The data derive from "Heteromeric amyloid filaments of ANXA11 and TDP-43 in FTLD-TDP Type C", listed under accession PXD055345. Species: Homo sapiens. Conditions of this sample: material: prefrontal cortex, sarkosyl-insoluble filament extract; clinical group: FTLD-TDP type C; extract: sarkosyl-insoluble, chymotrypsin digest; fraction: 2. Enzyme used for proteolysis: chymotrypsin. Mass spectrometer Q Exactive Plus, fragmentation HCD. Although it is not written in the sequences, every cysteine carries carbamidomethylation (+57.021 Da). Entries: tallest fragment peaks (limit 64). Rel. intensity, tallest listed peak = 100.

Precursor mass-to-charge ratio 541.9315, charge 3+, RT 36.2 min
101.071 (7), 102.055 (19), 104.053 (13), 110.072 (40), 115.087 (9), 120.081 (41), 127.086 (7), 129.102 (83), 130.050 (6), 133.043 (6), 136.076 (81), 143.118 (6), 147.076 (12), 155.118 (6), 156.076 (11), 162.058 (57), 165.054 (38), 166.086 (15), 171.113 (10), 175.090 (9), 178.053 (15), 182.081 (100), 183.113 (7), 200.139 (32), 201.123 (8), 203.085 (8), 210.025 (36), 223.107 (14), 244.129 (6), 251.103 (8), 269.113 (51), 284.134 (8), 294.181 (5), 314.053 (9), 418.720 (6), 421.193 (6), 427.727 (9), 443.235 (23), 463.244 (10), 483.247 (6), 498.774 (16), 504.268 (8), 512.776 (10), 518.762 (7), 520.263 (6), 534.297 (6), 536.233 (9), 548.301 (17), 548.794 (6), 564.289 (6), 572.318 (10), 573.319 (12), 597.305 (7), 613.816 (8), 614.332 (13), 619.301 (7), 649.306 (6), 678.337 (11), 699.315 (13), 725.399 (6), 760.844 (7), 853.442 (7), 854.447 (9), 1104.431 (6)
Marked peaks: 182.08 is y1; 269.11 is y2; 443.24 is b4; 597.31 is b6; 725.40 is b7; 854.45 is b8; 427.73 is b8^2; 463.24 is b9^2; 512.78 is b10^2; 548.30 is b11^2; 613.82 is b12^2; 678.34 is b13^2; 251.10 is y2-H2O; 418.72 is b8-H2O^2; 504.27 is b10-NH3^2; 102.06 is Imm-E; 104.05 is Imm-M; 136.08 is Imm-Y
Best hit: ANRTPGKEAVAMESY - 0.99
Formula: C68H110N20O24S
Bonds covered: 10 of 14
From protein: T-complex protein 1 subunit beta (CCT2, P78371)
Position in protein: 425-439
Organism: Homo sapiens
Precursor neutral mass: 1622.773 Da
Residues the ladder does not order: A1-T4, P5-G6